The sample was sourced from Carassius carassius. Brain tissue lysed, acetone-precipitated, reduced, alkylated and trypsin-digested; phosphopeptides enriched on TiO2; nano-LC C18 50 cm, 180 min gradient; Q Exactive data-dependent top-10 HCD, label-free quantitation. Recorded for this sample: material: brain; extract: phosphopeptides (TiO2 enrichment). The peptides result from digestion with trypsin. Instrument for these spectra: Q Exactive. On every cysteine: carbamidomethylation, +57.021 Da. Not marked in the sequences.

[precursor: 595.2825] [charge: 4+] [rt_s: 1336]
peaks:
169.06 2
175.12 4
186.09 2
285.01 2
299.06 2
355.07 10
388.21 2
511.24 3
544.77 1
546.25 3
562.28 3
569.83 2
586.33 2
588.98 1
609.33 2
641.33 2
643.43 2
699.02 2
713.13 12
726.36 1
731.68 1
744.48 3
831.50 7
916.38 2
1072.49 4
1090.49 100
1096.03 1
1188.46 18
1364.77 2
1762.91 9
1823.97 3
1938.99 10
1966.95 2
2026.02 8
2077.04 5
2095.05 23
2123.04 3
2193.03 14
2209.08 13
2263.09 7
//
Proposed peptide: ANS[+79.9663]SDSERSPELGHSTQVLRK, probability 65%; alternatively ANSS[+79.9663]DSERSPELGHSTQVLRK, probability 30%
From protein: Phosphofurin acidic cluster sorting protein 1-like isoform X1 (LOC113096680, A0A6P6P9I1)
Fragment annotation for the leading candidate: 169.06 is b2-NH3; 186.09 is b2; 569.83 is y10^2+; 643.43 is y5; 731.68 is y19^3+; 744.48 is y6; 831.50 is y7; 916.38 is b9-H3PO4; 1364.77 is y12; 1823.97 is y16; 1938.99 is y17; 2026.02 is y18; 2095.05 is y19-H3PO4; 2193.03 is y19; 2209.08 is y20-H3PO4